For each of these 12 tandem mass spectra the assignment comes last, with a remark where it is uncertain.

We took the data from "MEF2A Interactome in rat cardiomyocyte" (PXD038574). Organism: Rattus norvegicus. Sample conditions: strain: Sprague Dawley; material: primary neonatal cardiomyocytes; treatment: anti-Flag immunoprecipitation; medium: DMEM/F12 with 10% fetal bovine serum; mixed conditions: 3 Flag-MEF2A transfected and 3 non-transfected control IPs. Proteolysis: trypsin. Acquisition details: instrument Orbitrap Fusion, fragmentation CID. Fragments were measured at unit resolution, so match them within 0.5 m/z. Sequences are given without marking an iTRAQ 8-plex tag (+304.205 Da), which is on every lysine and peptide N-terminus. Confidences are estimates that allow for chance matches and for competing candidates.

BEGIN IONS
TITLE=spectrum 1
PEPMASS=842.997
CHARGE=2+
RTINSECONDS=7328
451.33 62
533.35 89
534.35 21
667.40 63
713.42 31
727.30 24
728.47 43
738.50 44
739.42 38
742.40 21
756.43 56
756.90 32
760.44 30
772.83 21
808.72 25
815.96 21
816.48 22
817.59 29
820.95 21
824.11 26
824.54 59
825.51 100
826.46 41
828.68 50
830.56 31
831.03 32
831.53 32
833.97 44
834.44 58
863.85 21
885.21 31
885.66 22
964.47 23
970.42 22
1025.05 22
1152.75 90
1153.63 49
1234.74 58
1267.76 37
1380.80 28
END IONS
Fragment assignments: y1 = 451.33 | y3 = 713.42 | y7 = 1152.75 | y8 = 1267.76 | b2 = 533.35 | b4 = 760.44 | b8 = 1234.74 | b4-H2O = 742.40 | p-H2O++ = 833.97 | b2 M+1 = 534.35 | y7 M+1 = 1153.63
Matches:
  LN[+0.9840]NLVLFDK: fairly confident
Molecular formula: C64[13C]14H129N17[15N]2O21 | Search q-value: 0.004

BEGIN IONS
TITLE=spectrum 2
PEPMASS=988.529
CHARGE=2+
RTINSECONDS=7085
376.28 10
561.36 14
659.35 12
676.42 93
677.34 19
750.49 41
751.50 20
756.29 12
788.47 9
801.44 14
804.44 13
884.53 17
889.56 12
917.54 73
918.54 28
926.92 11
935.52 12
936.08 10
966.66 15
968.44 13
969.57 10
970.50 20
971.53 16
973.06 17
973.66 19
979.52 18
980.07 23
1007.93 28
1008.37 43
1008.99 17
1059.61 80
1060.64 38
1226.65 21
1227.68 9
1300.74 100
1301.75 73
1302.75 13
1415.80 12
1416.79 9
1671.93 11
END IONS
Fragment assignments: y6 = 750.49 | y9 = 1059.61 | y12 = 1300.74 | y13 = 1415.80 | b1 = 376.28 | b3 = 561.36 | b4 = 676.42 | b6 = 804.44 | b7 = 917.54 | b10 = 1226.65 | b4-NH3 = 659.35 | a7 = 889.56 | p-H2O++ = 979.52 | b4 M+1 = 677.34 | y6 M+1 = 751.50 | b7 M+1 = 918.54 | y9 M+1 = 1060.64 | b10 M+1 = 1227.68 | y12 M+1 = 1301.75 | y13 M+1 = 1416.79
Matches:
  AANN[+0.9840]GALPPDLSYIVR: fairly confident
Molecular formula: C81[13C]7H142N23[15N]O27 | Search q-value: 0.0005

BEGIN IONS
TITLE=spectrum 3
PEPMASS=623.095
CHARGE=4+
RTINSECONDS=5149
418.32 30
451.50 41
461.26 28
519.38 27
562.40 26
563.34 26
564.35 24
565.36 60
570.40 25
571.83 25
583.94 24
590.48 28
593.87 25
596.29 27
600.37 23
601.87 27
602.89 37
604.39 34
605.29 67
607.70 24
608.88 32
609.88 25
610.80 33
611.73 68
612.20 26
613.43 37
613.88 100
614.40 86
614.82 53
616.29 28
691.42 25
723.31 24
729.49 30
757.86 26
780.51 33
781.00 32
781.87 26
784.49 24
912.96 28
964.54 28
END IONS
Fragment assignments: y4 = 562.40 | y5 = 691.42 | y7++ = 461.26 | y13++ = 912.96 | b1 = 418.32 | b2 = 565.36 | b9++ = 784.49
Matches:
  IFVGGIKEDTEEHHLR picked at isotope +1: leaning

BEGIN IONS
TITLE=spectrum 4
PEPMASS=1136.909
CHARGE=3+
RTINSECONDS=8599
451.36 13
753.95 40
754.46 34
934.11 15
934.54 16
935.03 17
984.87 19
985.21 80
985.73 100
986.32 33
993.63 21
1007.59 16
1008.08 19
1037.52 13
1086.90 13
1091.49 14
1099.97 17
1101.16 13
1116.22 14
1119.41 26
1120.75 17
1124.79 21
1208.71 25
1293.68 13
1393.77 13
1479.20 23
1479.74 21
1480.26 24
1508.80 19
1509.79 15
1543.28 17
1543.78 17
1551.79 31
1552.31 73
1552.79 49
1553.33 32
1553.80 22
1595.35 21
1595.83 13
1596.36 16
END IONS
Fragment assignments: y1 = 451.36 | y6 = 993.63 | y9 = 1208.71 | y11 = 1393.77 | y24++ = 1480.26 | y25++ = 1508.80 | b11++ = 753.95 | b14++ = 934.54 | b15++ = 1008.08 | b22++ = 1293.68 | b25++ = 1479.20 | b8-H2O = 1120.75 | b17-H2O++ = 1091.49
Matches:
  SGPFGQIFRPDN[+0.9840]FVFGQSGAGNNWAK picked at isotope +1: leaning

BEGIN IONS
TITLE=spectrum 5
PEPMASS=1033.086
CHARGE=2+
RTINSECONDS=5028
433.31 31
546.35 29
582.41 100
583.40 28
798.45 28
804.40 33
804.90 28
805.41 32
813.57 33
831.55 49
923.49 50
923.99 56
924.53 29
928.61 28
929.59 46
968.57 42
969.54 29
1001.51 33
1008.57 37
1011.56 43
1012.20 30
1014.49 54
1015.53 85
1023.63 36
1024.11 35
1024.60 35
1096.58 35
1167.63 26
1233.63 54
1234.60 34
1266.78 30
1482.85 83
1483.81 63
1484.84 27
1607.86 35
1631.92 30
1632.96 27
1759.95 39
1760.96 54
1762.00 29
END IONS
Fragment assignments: y2 = 582.41 | y4 = 798.45 | y7 = 1096.58 | y8 = 1233.63 | y12 = 1631.92 | b1 = 433.31 | b2 = 546.35 | b5 = 831.55 | b6 = 968.57 | b8 = 1167.63 | b9 = 1266.78 | b11 = 1482.85 | b5-H2O = 813.57 | p-H2O++ = 1023.63 | y2 M+1 = 583.40 | b6 M+1 = 969.54 | y8 M+1 = 1234.60 | b11 M+1 = 1483.81 | y12 M+1 = 1632.96
Matches:
  QIATLHAQVTDMK picked at isotope +1: confident
Molecular formula: C76[13C]14H154N24[15N]2O26S | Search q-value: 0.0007

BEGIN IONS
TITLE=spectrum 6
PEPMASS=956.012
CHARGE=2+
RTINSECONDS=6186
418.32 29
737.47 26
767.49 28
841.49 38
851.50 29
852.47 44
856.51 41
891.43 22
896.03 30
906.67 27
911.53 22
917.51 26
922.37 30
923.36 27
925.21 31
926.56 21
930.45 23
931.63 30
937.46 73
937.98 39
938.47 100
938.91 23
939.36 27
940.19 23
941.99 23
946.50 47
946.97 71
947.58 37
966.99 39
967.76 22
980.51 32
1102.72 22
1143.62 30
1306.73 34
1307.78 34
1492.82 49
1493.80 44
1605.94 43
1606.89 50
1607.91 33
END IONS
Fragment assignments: y5 = 737.47 | y7 = 980.51 | y8 = 1143.62 | y9 = 1306.73 | y11 = 1492.82 | b1 = 418.32 | b4 = 767.49 | b5 = 930.45 | p-H2O++ = 946.97 | y9 M+1 = 1307.78 | y11 M+1 = 1493.80
Matches:
  ISVYYNEATGGK picked at isotope +1: tentative

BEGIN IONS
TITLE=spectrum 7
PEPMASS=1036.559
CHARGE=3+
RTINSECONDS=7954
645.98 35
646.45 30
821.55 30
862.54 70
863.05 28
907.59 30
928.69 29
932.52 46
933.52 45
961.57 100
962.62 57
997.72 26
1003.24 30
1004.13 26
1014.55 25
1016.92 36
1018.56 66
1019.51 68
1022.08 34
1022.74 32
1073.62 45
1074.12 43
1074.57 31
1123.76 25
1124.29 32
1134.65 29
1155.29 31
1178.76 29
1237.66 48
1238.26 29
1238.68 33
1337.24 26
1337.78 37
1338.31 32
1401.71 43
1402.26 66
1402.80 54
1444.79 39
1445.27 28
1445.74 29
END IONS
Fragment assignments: y4 = 821.55 | y9++ = 645.98 | y16++ = 1073.62 | y19++ = 1237.66 | y21++ = 1337.24 | b5 = 862.54 | b6 = 961.57 | b16++ = 1022.74 | y18-H2O++ = 1178.76 | b18-H2O++ = 1134.65 | b6 M+1 = 962.62
Matches:
  ETVVEVPQVTWEDIGGLEDVKR picked at isotope +1: tentative
  ETVVEVPQ[+0.9840]VTWEDIGGLEDVKR: doubtful
Either deamidation, or the instrument picked a heavier isotope.

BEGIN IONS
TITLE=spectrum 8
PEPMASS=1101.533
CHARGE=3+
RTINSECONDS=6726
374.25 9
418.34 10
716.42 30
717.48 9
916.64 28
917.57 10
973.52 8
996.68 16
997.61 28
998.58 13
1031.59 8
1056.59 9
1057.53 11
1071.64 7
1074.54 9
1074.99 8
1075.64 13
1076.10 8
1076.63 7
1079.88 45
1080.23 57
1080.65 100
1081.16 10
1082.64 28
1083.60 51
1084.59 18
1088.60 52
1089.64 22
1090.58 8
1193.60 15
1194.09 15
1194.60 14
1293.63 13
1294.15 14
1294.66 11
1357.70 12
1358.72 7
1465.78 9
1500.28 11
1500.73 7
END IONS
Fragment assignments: y4 = 374.25 | y8 = 716.42 | y11 = 1031.59 | y12 = 1088.60 | y15 = 1357.70 | y25++ = 1193.60 | b1 = 418.34 | b6 = 916.64 | b23++ = 1293.63 | b28++ = 1500.28 | y12-NH3 = 1071.64 | y8 M+1 = 717.48 | b6 M+1 = 917.57 | y12 M+1 = 1089.64 | y15 M+1 = 1358.72
Matches:
  LQAALDNEAGGRPAM[+15.9949]EPGN[+0.9840]GSLDLGGDAAGR picked at isotope +1: tentative
  LQAALDN[+0.9840]EAGGRPAM[+15.9949]EPGN[+0.9840]GSLDLGGDAAGR: doubtful
  LQ[+0.9840]AALDNEAGGRPAM[+15.9949]EPGN[+0.9840]GSLDLGGDAAGR: doubtful

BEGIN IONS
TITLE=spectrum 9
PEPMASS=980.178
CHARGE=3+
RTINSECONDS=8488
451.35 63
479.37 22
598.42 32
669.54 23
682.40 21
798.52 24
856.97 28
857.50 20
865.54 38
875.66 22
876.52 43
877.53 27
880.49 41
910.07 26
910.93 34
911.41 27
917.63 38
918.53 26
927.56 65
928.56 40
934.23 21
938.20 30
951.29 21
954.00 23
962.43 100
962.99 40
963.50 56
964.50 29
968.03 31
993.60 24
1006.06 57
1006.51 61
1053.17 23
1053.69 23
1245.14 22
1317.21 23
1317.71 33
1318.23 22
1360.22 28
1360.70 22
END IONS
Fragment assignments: y1 = 451.35 | y2 = 598.42 | y3 = 669.54 | y4 = 798.52 | y5 = 927.56 | b5 = 880.49 | b6 = 993.60 | b16++ = 1006.51 | b10-H2O++ = 682.40 | y5 M+1 = 928.56
Matches:
  NNLSFIETSALDSTNVEEAFK picked at isotope +1: leaning
  NNLSFIETSALDSTN[+0.9840]VEEAFK: doubtful
Either deamidation, or the instrument picked a heavier isotope.

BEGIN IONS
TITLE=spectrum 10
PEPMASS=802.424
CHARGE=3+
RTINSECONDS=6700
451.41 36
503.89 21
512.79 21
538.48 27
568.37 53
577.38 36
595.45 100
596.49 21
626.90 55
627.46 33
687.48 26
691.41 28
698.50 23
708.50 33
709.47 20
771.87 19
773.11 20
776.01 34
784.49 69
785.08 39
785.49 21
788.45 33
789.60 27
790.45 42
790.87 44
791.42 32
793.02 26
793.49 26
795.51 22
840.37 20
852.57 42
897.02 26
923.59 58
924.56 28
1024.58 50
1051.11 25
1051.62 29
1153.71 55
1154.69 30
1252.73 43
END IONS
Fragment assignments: y1 = 451.41 | y2 = 538.48 | y3 = 595.45 | y4 = 708.50 | y5 = 795.51 | y6 = 852.57 | y13++ = 790.87 | b6 = 923.59 | b7 = 1024.58 | b8 = 1153.71 | b9 = 1252.73 | y3 M+1 = 596.49 | y4 M+1 = 709.47 | b6 M+1 = 924.56 | b8 M+1 = 1154.69
Matches:
  GADYLVTEVENGGSLGSK picked at isotope +1: leaning
  GADYLVTEVEN[+0.9840]GGSLGSK: doubtful
Either deamidation, or the instrument picked a heavier isotope.

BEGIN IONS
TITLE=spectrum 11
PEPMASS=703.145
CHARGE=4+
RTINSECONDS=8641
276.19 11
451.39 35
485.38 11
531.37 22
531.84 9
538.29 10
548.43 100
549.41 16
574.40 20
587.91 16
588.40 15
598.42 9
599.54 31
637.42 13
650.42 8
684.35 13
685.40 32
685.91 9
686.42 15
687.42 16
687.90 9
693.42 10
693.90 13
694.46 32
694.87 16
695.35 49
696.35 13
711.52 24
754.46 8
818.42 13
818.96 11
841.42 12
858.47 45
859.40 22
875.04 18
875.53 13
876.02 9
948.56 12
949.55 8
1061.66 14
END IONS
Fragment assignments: y1 = 451.39 | y4 = 693.42 | y13++ = 818.42 | y14++ = 875.04 | b6 = 948.56 | b7 = 1061.66 | b4-H2O = 687.42 | a3 = 548.43 | b6 M+1 = 949.55
Matches:
  GTLEDQIISANPLLEAFGNAK: fairly confident
Molecular formula: C111[13C]14H205N31[15N]2O39 | Peptide ends: one end was not made by the enzyme

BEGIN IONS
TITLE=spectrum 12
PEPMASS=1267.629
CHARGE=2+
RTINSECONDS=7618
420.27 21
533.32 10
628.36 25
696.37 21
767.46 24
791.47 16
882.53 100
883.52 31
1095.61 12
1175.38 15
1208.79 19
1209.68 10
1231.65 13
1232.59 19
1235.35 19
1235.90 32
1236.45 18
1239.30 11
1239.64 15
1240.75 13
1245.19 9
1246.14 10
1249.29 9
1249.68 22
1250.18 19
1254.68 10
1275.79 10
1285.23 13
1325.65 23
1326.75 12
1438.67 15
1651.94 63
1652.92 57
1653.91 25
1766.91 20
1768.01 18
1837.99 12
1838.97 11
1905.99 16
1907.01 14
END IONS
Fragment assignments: y6 = 628.36 | y7 = 791.47 | y13 = 1325.65 | y14 = 1438.67 | y16 = 1651.94 | y17 = 1766.91 | y18 = 1837.99 | b1 = 420.27 | b2 = 533.32 | b3 = 696.37 | b4 = 767.46 | b5 = 882.53 | b7 = 1095.61 | b8 = 1208.79 | b15 = 1905.99 | b5 M+1 = 883.52 | b8 M+1 = 1209.68 | y13 M+1 = 1326.75 | y16 M+1 = 1652.92 | y17 M+1 = 1768.01 | y18 M+1 = 1838.97 | b15 M+1 = 1907.01
Matches:
  DLYAN[+0.9840]NVLSGGTTMYPGIADR picked at isotope +1: fairly confident
Molecular formula: C103[13C]7H173N28[15N]O37S